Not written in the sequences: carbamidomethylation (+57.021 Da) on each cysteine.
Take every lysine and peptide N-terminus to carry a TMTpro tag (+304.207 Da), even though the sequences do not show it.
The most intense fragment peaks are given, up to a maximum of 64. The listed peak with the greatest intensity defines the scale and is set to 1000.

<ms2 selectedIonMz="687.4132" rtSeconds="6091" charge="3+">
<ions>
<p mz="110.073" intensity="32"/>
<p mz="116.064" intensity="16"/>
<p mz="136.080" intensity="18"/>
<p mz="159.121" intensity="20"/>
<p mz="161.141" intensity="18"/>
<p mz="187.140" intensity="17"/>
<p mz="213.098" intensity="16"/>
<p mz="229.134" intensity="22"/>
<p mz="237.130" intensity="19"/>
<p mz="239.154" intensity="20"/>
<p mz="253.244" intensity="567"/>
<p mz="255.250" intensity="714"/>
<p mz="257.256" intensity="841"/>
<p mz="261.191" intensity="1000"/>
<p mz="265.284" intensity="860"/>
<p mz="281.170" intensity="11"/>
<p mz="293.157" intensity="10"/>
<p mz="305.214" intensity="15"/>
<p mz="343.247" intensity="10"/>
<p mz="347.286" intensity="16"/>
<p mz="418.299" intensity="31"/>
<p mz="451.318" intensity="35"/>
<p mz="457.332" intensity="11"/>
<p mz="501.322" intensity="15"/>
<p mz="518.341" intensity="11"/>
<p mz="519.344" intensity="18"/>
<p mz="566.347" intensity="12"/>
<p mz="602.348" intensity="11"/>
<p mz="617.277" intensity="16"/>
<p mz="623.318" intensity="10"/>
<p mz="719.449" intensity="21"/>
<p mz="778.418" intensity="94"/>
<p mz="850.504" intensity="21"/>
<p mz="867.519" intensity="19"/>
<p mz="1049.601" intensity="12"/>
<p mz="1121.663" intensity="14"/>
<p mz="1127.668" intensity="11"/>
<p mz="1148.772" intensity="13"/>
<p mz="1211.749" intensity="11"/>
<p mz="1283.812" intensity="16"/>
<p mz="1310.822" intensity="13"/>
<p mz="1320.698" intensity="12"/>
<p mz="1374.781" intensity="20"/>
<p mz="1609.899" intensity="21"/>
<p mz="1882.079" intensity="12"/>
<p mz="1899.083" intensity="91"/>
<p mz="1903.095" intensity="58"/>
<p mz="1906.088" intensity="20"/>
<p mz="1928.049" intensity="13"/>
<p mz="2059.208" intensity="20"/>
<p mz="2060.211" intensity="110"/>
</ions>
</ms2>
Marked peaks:
451.318	y(1) +K
566.347	y(2) +D
778.418	y(4) +PD
418.299	b(1) +L
519.344	b(2) +T
719.449	b(4) +LS
850.504	b(5) +M
1609.899	b(9)
2060.211	precursor
305.214	cleaved tag
Best hit: LTLSMKPDDK
Probability: 90%
Other contenders: -
Molecular formula: C73[13C]21H161N15[15N]6O26S | Intensity explained: 8% | Backbone bonds with an ion: 7 of 9

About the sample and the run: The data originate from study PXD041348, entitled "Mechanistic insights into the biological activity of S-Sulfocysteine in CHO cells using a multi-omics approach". In terms of species, the sample is from Cricetulus griseus. The proteins had been digested by trypsin. Instrument of acquisition: timsTOF Pro.